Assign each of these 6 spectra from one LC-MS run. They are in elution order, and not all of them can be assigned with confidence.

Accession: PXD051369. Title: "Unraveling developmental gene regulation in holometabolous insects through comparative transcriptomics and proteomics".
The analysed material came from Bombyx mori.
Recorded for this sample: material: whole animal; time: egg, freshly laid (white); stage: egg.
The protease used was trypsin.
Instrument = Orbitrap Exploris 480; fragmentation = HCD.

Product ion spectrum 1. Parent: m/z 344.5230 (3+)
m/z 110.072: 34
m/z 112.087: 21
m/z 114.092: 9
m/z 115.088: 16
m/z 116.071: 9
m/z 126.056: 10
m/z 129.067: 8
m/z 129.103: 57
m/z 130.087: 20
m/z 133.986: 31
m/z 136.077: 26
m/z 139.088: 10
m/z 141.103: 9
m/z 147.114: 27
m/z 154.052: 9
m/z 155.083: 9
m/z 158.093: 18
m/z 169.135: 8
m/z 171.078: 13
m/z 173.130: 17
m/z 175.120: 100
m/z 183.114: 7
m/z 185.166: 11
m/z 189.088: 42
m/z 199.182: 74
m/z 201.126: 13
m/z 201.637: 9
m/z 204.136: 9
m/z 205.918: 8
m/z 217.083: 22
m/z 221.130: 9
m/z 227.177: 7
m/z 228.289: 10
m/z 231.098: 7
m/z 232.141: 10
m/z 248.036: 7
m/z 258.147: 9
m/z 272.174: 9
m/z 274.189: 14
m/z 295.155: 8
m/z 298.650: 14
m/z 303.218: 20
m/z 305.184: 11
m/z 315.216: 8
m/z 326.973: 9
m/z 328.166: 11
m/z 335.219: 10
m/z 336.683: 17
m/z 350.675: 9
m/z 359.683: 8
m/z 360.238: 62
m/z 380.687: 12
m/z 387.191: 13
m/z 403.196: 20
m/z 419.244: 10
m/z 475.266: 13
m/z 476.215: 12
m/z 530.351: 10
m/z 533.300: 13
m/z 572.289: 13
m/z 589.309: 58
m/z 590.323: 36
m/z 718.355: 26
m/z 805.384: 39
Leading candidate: LLSENDK(cam)R
Reliability: 0.70
Next best: something else, probability 0.30
Ions assigned:
m/z 110.072: 34 ?
m/z 112.087: 21 imm(R-NH3)
m/z 114.092: 9 ?
m/z 115.088: 16 ?
m/z 116.071: 9 ?
m/z 126.056: 10 ?
m/z 129.067: 8 ?
m/z 129.103: 57 ?
m/z 130.087: 20 ?
m/z 133.986: 31 ?
m/z 136.077: 26 ?
m/z 139.088: 10 ?
m/z 141.103: 9 ?
m/z 147.114: 27 ?
m/z 154.052: 9 ?
m/z 155.083: 9 ?
m/z 158.093: 18 y(1)-NH3+
m/z 169.135: 8 ?
m/z 171.078: 13 ?
m/z 173.130: 17 ?
m/z 175.120: 100 y(1)+
m/z 183.114: 7 ?
m/z 185.166: 11 ?
m/z 189.088: 42 ?
m/z 199.182: 74 a(2)+
m/z 201.126: 13 ?
m/z 201.637: 9 ?
m/z 204.136: 9 ?
m/z 205.918: 8 ?
m/z 217.083: 22 ?
m/z 221.130: 9 ?
m/z 227.177: 7 b(2)+
m/z 228.289: 10 ?
m/z 231.098: 7 ?
m/z 232.141: 10 ?
m/z 248.036: 7 ?
m/z 258.147: 9 ?
m/z 272.174: 9 ?
m/z 274.189: 14 ?
m/z 295.155: 8 y(4)++
m/z 298.650: 14 ?
m/z 303.218: 20 ?
m/z 305.184: 11 ?
m/z 315.216: 8 ?
m/z 326.973: 9 ?
m/z 328.166: 11 ?
m/z 335.219: 10 ?
m/z 336.683: 17 ?
m/z 350.675: 9 y(5)-H2O++
m/z 359.683: 8 y(5)++
m/z 360.238: 62 y(2)+
m/z 380.687: 12 ?
m/z 387.191: 13 ?
m/z 403.196: 20 y(6)++
m/z 419.244: 10 ?
m/z 475.266: 13 y(3)+
m/z 476.215: 12 ?
m/z 530.351: 10 ?
m/z 533.300: 13 ?
m/z 572.289: 13 ?
m/z 589.309: 58 y(4)+
m/z 590.323: 36 ?
m/z 718.355: 26 y(5)+
m/z 805.384: 39 y(6)+

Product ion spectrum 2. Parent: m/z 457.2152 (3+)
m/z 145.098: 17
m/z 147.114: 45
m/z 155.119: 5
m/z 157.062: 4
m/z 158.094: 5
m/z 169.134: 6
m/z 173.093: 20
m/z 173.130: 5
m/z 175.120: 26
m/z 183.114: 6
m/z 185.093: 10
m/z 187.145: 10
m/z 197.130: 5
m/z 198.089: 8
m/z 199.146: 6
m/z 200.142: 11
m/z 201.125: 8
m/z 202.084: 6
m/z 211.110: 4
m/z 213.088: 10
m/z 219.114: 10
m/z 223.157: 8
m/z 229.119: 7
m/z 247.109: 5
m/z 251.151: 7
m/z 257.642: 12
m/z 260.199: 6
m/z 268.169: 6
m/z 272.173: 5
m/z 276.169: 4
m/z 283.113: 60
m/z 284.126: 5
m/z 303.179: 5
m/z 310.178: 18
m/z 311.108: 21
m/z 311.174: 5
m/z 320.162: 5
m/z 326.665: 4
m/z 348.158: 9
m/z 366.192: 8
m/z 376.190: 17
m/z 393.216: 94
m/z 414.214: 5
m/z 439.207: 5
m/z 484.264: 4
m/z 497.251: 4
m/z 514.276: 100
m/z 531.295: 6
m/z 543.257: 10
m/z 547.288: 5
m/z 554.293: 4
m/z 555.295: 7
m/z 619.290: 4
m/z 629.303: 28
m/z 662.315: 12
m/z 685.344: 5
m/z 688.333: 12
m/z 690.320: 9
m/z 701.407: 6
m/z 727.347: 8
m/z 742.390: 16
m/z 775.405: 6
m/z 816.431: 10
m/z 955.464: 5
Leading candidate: ARADEHAEWER
Reliability: 0.75
Next best: something else, probability 0.25
Ions assigned:
m/z 145.098: 17 ?
m/z 147.114: 45 ?
m/z 155.119: 5 ?
m/z 157.062: 4 ?
m/z 158.094: 5 y(1)-NH3+
m/z 169.134: 6 ?
m/z 173.093: 20 ?
m/z 173.130: 5 ?
m/z 175.120: 26 y(1)+
m/z 183.114: 6 ?
m/z 185.093: 10 ?
m/z 187.145: 10 ?
m/z 197.130: 5 ?
m/z 198.089: 8 ?
m/z 199.146: 6 ?
m/z 200.142: 11 ?
m/z 201.125: 8 ?
m/z 202.084: 6 ?
m/z 211.110: 4 ?
m/z 213.088: 10 ?
m/z 219.114: 10 ?
m/z 223.157: 8 ?
m/z 229.119: 7 ?
m/z 247.109: 5 ?
m/z 251.151: 7 ?
m/z 257.642: 12 ?
m/z 260.199: 6 ?
m/z 268.169: 6 ?
m/z 272.173: 5 ?
m/z 276.169: 4 ?
m/z 283.113: 60 ?
m/z 284.126: 5 ?
m/z 303.179: 5 ?
m/z 310.178: 18 ?
m/z 311.108: 21 ?
m/z 311.174: 5 ?
m/z 320.162: 5 ?
m/z 326.665: 4 ?
m/z 348.158: 9 ?
m/z 366.192: 8 ?
m/z 376.190: 17 ?
m/z 393.216: 94 ?
m/z 414.214: 5 b(4)+
m/z 439.207: 5 ?
m/z 484.264: 4 ?
m/z 497.251: 4 ?
m/z 514.276: 100 ?
m/z 531.295: 6 ?
m/z 543.257: 10 b(5)+
m/z 547.288: 5 ?
m/z 554.293: 4 ?
m/z 555.295: 7 ?
m/z 619.290: 4 y(4)+
m/z 629.303: 28 ?
m/z 662.315: 12 ?
m/z 685.344: 5 ?
m/z 688.333: 12 ?
m/z 690.320: 9 y(5)+
m/z 701.407: 6 ?
m/z 727.347: 8 ?
m/z 742.390: 16 ?
m/z 775.405: 6 ?
m/z 816.431: 10 ?
m/z 955.464: 5 ?

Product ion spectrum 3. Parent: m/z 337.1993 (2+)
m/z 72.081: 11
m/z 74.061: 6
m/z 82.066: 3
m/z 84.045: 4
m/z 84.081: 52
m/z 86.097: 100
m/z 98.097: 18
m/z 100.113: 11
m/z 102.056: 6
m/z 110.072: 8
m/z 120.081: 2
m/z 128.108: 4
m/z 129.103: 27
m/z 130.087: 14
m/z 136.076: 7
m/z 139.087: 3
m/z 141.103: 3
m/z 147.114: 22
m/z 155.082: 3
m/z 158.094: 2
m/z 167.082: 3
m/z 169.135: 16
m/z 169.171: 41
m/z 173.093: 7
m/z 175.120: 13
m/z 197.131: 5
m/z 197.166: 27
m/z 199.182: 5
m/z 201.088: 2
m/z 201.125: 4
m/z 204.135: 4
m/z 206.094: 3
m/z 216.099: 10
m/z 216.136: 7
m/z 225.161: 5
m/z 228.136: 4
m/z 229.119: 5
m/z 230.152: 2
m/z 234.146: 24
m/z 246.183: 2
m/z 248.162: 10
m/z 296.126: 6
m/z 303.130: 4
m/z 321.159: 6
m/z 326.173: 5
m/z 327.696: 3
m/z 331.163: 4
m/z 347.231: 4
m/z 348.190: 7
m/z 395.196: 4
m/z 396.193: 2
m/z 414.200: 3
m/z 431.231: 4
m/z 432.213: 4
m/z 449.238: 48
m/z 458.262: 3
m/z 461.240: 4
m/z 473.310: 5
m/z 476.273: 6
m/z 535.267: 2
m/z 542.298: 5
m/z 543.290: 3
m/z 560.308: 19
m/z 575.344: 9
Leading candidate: (+26)-GAASTIK
Reliability: 0.30
Next best: something else, probability 0.70
Ions assigned:
m/z 72.081: 11 ?
m/z 74.061: 6 imm(T)
m/z 82.066: 3 ?
m/z 84.045: 4 b(1)+
m/z 84.081: 52 imm(K-NH3)
m/z 86.097: 100 imm(L/I)
m/z 98.097: 18 ?
m/z 100.113: 11 ?
m/z 102.056: 6 ?
m/z 110.072: 8 ?
m/z 120.081: 2 ?
m/z 128.108: 4 ?
m/z 129.103: 27 y(1)-H2O+
m/z 130.087: 14 y(1)-NH3+
m/z 136.076: 7 ?
m/z 139.087: 3 ?
m/z 141.103: 3 ?
m/z 147.114: 22 y(1)+
m/z 155.082: 3 b(2)+
m/z 158.094: 2 ?
m/z 167.082: 3 ?
m/z 169.135: 16 ?
m/z 169.171: 41 ?
m/z 173.093: 7 ?
m/z 175.120: 13 ?
m/z 197.131: 5 ?
m/z 197.166: 27 ?
m/z 199.182: 5 ?
m/z 201.088: 2 ?
m/z 201.125: 4 ?
m/z 204.135: 4 ?
m/z 206.094: 3 ?
m/z 216.099: 10 ?
m/z 216.136: 7 ?
m/z 225.161: 5 ?
m/z 228.136: 4 ?
m/z 229.119: 5 ?
m/z 230.152: 2 ?
m/z 234.146: 24 ?
m/z 246.183: 2 ?
m/z 248.162: 10 ?
m/z 296.126: 6 ?
m/z 303.130: 4 ?
m/z 321.159: 6 ?
m/z 326.173: 5 ?
m/z 327.696: 3 ?
m/z 331.163: 4 internal AAST
m/z 347.231: 4 ?
m/z 348.190: 7 ?
m/z 395.196: 4 ?
m/z 396.193: 2 b(5)-H2O+
m/z 414.200: 3 b(5)+
m/z 431.231: 4 ?
m/z 432.213: 4 ?
m/z 449.238: 48 ?
m/z 458.262: 3 ?
m/z 461.240: 4 ?
m/z 473.310: 5 ?
m/z 476.273: 6 ?
m/z 535.267: 2 ?
m/z 542.298: 5 ?
m/z 543.290: 3 ?
m/z 560.308: 19 ?
m/z 575.344: 9 ?

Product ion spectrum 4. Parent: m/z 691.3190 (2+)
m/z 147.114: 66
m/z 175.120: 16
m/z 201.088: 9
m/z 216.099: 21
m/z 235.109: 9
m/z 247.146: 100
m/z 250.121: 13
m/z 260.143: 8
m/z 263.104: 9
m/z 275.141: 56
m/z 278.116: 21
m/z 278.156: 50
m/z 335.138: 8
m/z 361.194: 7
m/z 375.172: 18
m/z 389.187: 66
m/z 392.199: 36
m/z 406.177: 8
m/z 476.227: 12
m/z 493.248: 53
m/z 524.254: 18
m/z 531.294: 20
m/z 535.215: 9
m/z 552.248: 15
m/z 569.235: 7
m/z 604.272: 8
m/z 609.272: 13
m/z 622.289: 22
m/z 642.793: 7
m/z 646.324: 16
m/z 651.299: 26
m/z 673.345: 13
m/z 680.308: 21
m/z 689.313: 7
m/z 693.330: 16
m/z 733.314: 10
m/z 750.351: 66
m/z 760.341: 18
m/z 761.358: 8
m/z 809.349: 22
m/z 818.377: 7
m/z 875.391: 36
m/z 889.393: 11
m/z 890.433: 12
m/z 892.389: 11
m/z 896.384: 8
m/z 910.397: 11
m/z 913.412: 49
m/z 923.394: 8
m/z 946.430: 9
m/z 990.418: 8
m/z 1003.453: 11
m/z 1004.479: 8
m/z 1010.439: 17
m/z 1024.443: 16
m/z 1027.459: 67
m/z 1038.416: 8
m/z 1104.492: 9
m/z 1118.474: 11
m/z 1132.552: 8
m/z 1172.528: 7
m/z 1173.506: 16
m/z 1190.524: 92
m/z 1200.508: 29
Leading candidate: no peptide assigned

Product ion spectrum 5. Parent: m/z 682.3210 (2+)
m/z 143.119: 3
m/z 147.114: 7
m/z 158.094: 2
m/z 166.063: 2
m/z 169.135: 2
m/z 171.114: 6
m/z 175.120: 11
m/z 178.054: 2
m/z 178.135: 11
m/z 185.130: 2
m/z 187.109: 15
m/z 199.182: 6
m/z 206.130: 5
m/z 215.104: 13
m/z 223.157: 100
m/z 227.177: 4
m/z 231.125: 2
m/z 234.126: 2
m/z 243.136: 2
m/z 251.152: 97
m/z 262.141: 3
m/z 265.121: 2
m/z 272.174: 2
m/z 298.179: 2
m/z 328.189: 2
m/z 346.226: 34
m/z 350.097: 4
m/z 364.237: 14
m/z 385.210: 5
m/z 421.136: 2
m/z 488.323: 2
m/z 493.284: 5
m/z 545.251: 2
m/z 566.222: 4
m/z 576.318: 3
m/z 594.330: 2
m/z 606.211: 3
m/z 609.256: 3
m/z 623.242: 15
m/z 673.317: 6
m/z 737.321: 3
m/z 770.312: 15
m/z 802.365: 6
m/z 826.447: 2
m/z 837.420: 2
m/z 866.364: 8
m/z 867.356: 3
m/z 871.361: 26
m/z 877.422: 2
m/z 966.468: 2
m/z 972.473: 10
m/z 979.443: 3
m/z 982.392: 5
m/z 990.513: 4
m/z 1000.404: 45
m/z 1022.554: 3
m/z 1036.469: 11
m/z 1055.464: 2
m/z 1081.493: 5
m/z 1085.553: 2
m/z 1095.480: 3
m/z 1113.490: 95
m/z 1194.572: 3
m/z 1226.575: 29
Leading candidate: DVIGIEQDEM(ox)AK
Reliability: 0.70
Next best: something else, probability 0.30
Ions assigned:
m/z 143.119: 3 ?
m/z 147.114: 7 y(1)+
m/z 158.094: 2 ?
m/z 166.063: 2 ?
m/z 169.135: 2 ?
m/z 171.114: 6 ?
m/z 175.120: 11 ?
m/z 178.054: 2 ?
m/z 178.135: 11 ?
m/z 185.130: 2 ?
m/z 187.109: 15 a(2)+
m/z 199.182: 6 ?
m/z 206.130: 5 ?
m/z 215.104: 13 b(2)+
m/z 223.157: 100 ?
m/z 227.177: 4 ?
m/z 231.125: 2 ?
m/z 234.126: 2 ?
m/z 243.136: 2 ?
m/z 251.152: 97 ?
m/z 262.141: 3 ?
m/z 265.121: 2 ?
m/z 272.174: 2 ?
m/z 298.179: 2 ?
m/z 328.189: 2 b(3)+
m/z 346.226: 34 ?
m/z 350.097: 4 ?
m/z 364.237: 14 ?
m/z 385.210: 5 b(4)+
m/z 421.136: 2 ?
m/z 488.323: 2 ?
m/z 493.284: 5 ?
m/z 545.251: 2 ?
m/z 566.222: 4 ?
m/z 576.318: 3 ?
m/z 594.330: 2 ?
m/z 606.211: 3 ?
m/z 609.256: 3 y(5)+
m/z 623.242: 15 ?
m/z 673.317: 6 prec-H2O++
m/z 737.321: 3 y(6)+
m/z 770.312: 15 ?
m/z 802.365: 6 y(7)-CH4SO+
m/z 826.447: 2 ?
m/z 837.420: 2 ?
m/z 866.364: 8 y(7)+
m/z 867.356: 3 ?
m/z 871.361: 26 ?
m/z 877.422: 2 ?
m/z 966.468: 2 ?
m/z 972.473: 10 y(9)-CH4SO+
m/z 979.443: 3 y(8)+
m/z 982.392: 5 ?
m/z 990.513: 4 ?
m/z 1000.404: 45 ?
m/z 1022.554: 3 ?
m/z 1036.469: 11 y(9)+
m/z 1055.464: 2 ?
m/z 1081.493: 5 ?
m/z 1085.553: 2 y(10)-CH4SO+
m/z 1095.480: 3 ?
m/z 1113.490: 95 ?
m/z 1194.572: 3 ?
m/z 1226.575: 29 ?

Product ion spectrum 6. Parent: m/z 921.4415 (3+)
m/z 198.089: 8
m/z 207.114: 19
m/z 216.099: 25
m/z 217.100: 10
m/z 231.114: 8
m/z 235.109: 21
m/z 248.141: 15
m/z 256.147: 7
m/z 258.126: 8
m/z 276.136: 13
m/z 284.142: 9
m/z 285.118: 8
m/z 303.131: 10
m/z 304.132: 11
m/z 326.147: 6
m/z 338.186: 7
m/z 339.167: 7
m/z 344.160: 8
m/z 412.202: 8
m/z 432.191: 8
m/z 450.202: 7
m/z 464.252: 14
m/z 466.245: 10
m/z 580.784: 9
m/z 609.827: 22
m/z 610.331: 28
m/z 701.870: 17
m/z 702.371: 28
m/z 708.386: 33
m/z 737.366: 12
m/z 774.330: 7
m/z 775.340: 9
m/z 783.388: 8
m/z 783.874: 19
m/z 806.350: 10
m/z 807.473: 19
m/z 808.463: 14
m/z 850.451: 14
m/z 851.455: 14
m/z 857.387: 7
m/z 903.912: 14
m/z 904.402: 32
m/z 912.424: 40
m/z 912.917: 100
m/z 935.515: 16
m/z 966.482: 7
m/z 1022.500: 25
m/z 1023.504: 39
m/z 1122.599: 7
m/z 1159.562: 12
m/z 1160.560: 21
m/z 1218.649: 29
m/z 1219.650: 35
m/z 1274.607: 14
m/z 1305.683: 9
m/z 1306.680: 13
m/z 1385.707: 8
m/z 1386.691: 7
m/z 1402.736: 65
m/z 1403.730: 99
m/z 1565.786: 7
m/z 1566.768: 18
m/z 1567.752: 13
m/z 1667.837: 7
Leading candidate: FSSQSQSTGGQTYPSPWQVGK(cm)QYR
Reliability: 0.35
Next best: something else, probability 0.65
Ions assigned:
m/z 198.089: 8 internal TGG-H2O
m/z 207.114: 19 a(2)+
m/z 216.099: 25 internal TGG
m/z 217.100: 10 b(2)-H2O+
m/z 231.114: 8 ?
m/z 235.109: 21 b(2)+
m/z 248.141: 15 ?
m/z 256.147: 7 ?
m/z 258.126: 8 ?
m/z 276.136: 13 ?
m/z 284.142: 9 ?
m/z 285.118: 8 ?
m/z 303.131: 10 internal SSQ
m/z 304.132: 11 b(3)-H2O+
m/z 326.147: 6 internal QSQ-H2O
m/z 338.186: 7 y(2)+
m/z 339.167: 7 ?
m/z 344.160: 8 internal QSQ
m/z 412.202: 8 internal PWQ
m/z 432.191: 8 b(4)-H2O+
m/z 450.202: 7 b(4)+
m/z 464.252: 14 ?
m/z 466.245: 10 y(3)+
m/z 580.784: 9 ?
m/z 609.827: 22 ?
m/z 610.331: 28 ?
m/z 701.870: 17 ?
m/z 702.371: 28 y(11)++
m/z 708.386: 33 ?
m/z 737.366: 12 ?
m/z 774.330: 7 ?
m/z 775.340: 9 ?
m/z 783.388: 8 ?
m/z 783.874: 19 ?
m/z 806.350: 10 ?
m/z 807.473: 19 ?
m/z 808.463: 14 ?
m/z 850.451: 14 ?
m/z 851.455: 14 ?
m/z 857.387: 7 ?
m/z 903.912: 14 ?
m/z 904.402: 32 ?
m/z 912.424: 40 ?
m/z 912.917: 100 ?
m/z 935.515: 16 ?
m/z 966.482: 7 ?
m/z 1022.500: 25 ?
m/z 1023.504: 39 ?
m/z 1122.599: 7 ?
m/z 1159.562: 12 ?
m/z 1160.560: 21 ?
m/z 1218.649: 29 ?
m/z 1219.650: 35 y(9)+
m/z 1274.607: 14 ?
m/z 1305.683: 9 ?
m/z 1306.680: 13 y(10)+
m/z 1385.707: 8 y(11)-H2O+
m/z 1386.691: 7 y(11)-NH3+
m/z 1402.736: 65 ?
m/z 1403.730: 99 y(11)+
m/z 1565.786: 7 ?
m/z 1566.768: 18 y(12)+
m/z 1567.752: 13 ?
m/z 1667.837: 7 y(13)+